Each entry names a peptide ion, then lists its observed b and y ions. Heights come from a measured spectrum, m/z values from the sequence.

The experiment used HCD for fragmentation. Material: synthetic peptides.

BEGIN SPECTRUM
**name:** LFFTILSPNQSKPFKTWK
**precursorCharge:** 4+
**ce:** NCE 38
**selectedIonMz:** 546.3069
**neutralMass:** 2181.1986
#m/z|rel. int.|assignment
147.113|320|y1
261.160|749|b2
333.192|360|y2
403.732|120|y6^2+
408.228|120|b3
434.240|380|y3
454.251|260|y11^3+
509.276|210|b4
511.295|50|y8^2+
562.335|180|y4
575.324|80|y9^2+
622.360|90|b5
632.346|390|y10^2+
679.372|30|b17^3+
680.872|929|y11^2+
709.403|120|y5
724.388|649|y12^2+
780.930|160|y13^2+
806.456|999|y6
837.472|50|y14^2+
934.551|120|y7
1021.583|290|y8
1149.641|120|y9
1263.684|130|y10
1360.737|120|y11
END SPECTRUM

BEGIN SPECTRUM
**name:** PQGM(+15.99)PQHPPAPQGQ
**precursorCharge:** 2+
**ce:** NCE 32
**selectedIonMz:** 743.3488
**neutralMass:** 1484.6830
#m/z|rel. int.|assignment
147.076|30|y1
204.098|70|y2
226.119|480|b2
283.140|220|b3
332.156|30|y3
429.209|529|y4
430.175|220|b4
529.248|100|b10^2+
597.299|70|y6
641.803|100|b12^2+
670.314|60|b13^2+
694.352|999|y7
792.346|340|b7
831.411|70|y8
889.398|30|b8
1056.522|300|y10
1057.488|330|b10
1203.557|30|y11
1260.579|160|y12
END SPECTRUM

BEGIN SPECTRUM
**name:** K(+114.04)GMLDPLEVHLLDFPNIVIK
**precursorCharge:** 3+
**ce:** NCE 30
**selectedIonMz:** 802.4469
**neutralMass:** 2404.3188
#m/z|rel. int.|assignment
147.113|170|y1
260.197|330|y2
300.167|210|b2
359.265|140|y3
431.207|420|b3
499.752|70|b8^2+
544.291|250|b4
617.816|500|b10^2+
654.887|300|y11^2+
659.318|529|b5
674.358|430|b11^2+
683.445|240|y6
704.422|180|y12^2+
730.900|140|b12^2+
788.414|200|b13^2+
830.513|380|y7
861.948|220|b14^2+
869.455|70|b7
874.011|999|y15^2+
910.474|60|b15^2+
931.525|300|y16^2+
945.540|360|y8
967.496|460|b16^2+
988.067|320|y17^2+
998.498|190|b8
1024.038|240|b17^2+
1053.587|260|y18^2+
1058.625|599|y9
1073.572|140|b18^2+
1082.098|240|y19^2+
1097.566|300|b9
1130.114|60|b19^2+
1171.708|390|y10
1308.767|170|y11
END SPECTRUM

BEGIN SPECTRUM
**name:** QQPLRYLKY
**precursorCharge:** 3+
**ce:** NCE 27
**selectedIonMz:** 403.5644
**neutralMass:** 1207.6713
#m/z|rel. int.|assignment
182.081|230|y1
257.124|40|b2
310.176|90|y2
371.716|100|y5^2+
423.260|20|y3
428.258|90|y6^2+
450.259|30|b7^2+
476.784|999|y7^2+
514.306|230|b8^2+
586.324|20|y4
742.425|30|y5
855.509|40|y6
952.561|10|y7
END SPECTRUM